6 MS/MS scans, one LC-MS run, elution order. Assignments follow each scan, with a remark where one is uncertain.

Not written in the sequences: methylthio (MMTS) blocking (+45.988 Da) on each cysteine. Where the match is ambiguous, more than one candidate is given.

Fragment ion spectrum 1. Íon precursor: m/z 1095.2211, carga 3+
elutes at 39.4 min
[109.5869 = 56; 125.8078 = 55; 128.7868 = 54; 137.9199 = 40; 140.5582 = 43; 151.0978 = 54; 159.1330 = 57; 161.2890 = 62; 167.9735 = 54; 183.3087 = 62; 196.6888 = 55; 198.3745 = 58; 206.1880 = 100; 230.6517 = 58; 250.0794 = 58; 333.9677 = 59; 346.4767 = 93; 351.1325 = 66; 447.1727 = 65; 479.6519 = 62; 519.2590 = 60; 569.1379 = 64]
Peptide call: unidentified
Precursor neutral mass: 3282.641 Da

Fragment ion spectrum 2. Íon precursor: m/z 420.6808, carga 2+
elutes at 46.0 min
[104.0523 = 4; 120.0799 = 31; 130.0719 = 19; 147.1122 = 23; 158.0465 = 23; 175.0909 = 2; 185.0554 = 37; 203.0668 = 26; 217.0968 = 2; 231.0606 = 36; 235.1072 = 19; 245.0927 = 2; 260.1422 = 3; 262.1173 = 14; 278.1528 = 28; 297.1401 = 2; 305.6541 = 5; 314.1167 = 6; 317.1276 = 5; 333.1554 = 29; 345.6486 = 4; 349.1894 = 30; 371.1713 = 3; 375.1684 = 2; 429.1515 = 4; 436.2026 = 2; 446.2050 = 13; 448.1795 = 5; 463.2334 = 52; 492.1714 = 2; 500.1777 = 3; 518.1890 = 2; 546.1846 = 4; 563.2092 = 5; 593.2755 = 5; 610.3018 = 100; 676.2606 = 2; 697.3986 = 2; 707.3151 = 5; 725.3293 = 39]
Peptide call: unassigned
Precursor neutral mass: 839.347 Da

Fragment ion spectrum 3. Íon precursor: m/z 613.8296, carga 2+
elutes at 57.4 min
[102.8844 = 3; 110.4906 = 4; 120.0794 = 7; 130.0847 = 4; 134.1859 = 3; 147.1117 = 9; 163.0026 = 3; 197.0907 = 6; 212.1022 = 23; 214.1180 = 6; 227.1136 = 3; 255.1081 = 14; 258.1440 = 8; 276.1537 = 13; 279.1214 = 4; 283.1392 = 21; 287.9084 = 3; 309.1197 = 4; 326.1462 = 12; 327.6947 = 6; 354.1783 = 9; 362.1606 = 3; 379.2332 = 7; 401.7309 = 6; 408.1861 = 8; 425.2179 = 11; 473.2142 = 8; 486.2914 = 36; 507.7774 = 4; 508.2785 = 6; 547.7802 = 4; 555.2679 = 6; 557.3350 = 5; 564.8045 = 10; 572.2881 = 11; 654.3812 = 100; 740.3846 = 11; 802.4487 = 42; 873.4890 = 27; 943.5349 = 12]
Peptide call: no peptide assigned
Precursor neutral mass: 1225.645 Da

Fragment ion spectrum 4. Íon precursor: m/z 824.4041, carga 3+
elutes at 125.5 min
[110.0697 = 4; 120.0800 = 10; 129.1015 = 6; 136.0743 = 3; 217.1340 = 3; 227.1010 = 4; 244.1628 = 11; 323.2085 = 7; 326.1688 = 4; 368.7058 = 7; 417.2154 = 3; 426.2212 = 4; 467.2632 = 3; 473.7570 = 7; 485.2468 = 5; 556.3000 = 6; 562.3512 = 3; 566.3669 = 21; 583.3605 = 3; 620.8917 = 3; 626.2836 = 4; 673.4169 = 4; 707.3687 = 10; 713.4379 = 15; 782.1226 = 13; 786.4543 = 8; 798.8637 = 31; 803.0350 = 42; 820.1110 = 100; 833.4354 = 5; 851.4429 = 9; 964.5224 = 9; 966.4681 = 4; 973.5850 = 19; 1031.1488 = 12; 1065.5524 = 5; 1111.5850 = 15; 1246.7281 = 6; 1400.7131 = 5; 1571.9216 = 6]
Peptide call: no reliable match
Precursor neutral mass: 2470.190 Da

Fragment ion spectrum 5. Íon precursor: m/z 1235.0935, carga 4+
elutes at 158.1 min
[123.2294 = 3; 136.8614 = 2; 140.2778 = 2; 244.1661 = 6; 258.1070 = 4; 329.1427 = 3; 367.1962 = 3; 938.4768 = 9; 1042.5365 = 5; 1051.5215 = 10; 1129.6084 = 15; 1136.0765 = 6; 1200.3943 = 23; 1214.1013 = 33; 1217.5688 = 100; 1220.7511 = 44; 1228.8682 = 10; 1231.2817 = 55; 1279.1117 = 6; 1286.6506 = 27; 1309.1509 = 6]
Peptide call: unassigned
Precursor neutral mass: 4936.345 Da

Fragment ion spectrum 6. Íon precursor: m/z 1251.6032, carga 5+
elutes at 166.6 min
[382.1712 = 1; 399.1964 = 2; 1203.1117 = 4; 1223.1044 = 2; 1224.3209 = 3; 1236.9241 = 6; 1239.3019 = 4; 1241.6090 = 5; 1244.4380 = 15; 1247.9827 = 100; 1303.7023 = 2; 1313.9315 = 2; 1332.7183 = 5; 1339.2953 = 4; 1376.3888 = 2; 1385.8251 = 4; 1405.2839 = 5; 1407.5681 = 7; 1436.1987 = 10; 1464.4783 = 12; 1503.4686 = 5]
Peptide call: unassigned
Precursor neutral mass: 6252.980 Da

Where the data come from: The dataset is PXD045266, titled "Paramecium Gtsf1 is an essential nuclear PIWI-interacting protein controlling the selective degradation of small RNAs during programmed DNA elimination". Organism: Paramecium triaurelia. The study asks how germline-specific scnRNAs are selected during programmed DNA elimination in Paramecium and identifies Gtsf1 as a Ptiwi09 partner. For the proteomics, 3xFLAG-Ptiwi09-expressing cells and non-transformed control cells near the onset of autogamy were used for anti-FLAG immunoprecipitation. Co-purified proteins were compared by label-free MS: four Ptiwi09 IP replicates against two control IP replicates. Anti-FLAG M2 agarose IP of whole-cell lysates; on-bead TCEP/MMTS reduction-alkylation and trypsin digestion; nano-LC RP-18 (0-35% ACN, 160 min) on an Orbitrap Elite with data-dependent MS/MS; label-free quantification. The sample: strain: 51; material: whole cells; time: about 1.5 h before onset of autogamy; extract: anti-FLAG immunoprecipitation. Protein digestion was performed with trypsin. Data acquired on LTQ Orbitrap Elite.